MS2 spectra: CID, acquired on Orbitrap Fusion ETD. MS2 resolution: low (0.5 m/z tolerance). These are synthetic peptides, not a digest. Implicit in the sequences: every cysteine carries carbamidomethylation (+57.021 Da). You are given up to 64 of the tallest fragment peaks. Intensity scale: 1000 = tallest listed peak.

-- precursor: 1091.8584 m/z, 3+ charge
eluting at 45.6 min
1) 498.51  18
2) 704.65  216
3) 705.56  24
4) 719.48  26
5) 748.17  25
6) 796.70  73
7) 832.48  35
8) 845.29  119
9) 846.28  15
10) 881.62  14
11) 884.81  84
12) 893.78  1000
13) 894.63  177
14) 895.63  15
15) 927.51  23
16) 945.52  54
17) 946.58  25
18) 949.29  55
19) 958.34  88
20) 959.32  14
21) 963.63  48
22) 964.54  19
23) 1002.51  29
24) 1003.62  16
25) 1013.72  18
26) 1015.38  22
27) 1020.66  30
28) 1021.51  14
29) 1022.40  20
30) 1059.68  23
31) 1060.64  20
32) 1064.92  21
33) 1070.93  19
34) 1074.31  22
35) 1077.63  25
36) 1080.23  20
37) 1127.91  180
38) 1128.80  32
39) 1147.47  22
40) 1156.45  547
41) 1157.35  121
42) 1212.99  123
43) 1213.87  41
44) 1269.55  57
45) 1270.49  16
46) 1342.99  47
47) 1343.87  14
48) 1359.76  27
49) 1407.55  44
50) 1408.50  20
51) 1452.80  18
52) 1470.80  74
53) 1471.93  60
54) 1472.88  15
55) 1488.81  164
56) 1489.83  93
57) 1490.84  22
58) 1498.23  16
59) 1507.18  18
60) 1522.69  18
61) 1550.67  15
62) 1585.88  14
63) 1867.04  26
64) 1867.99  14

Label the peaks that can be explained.
mz,ion
704.65,y12 2+
748.17,y13 2+ +S
796.70,y14 2+ +P
845.29,y15 2+ +P
893.78,y16 2+ +P
958.34,y17 2+ +E
1022.40,y18 2+ +Q
1127.91,y21 2+ +GPG
1156.45,y22 2+ +G
1212.99,y23 2+ +L
1269.55,y24 2+ +L
1342.99,y25 2+ +M[Oxidation]
1015.38,y28 3+ +TEE
963.63,b8
1020.66,b9 +G
1077.63,b10 +G
1359.76,b13 +PGQ
1488.81,b14 +E
1585.88,b15 +P
1867.04,b18 +PPS
884.81,y16-H2O 2+
949.29,y17-H2O 2+
719.48,b6-H2O
832.48,b7-H2O
945.52,b8-H2O
1002.51,b9-H2O
1059.68,b10-H2O
1470.80,b14-H2O
946.58,b8-H2O iso1
964.54,b8 iso1
1003.62,b9-H2O iso1
1021.51,b9 iso1
1489.83,b14 iso1
1867.99,b18 iso1

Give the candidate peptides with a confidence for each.
1. ETTEEM[Oxidation]LLGGPGQEPPPSPSLDDYVRSISR, confident, 99%

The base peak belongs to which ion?
m/z: 893.78 | Ion: y16 2+ | Description: the last 16 residues (PPPSPSLDDYVRSISR), charge 2+

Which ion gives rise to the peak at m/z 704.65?
The identity of the m/z 704.65 peak is y12 2+: the last 12 residues (PSLDDYVRSISR), charge 2+.

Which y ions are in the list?
y12, y13, y14, y15, y16, y17, y18, y21, y22, y23, y24, y25 and y28.